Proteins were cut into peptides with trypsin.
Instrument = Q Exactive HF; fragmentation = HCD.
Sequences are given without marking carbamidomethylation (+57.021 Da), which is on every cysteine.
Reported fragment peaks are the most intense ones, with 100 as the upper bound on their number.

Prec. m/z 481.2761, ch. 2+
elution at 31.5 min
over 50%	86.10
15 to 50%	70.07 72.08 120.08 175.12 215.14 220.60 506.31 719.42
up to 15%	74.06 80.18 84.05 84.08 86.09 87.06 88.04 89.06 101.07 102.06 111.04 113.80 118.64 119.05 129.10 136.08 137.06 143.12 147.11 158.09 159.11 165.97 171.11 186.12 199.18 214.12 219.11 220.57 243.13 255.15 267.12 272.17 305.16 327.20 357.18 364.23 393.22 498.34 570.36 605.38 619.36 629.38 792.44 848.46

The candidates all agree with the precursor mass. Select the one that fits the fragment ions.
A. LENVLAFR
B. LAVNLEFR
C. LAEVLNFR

Answer: A (LENVLAFR). Matched b and y ions per candidate: 8 for A, 2 for B and 2 for C.

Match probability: 99%
Ion assignments: 72.08 immonium V, 84.05 immonium E-H2O, 86.10 immonium L/I, 87.06 immonium N, 102.06 immonium E, 120.08 immonium F, 158.09 y_1-NH3, 175.12 y_1, 186.12 internal NV-CO, 214.12 internal NV, 215.14 a_2, 219.11 internal AF, 243.13 b_2, 305.16 y_2-NH3, 357.18 b_3, 393.22 y_3, 506.31 y_4, 605.38 y_5, 719.42 y_6, 848.46 y_7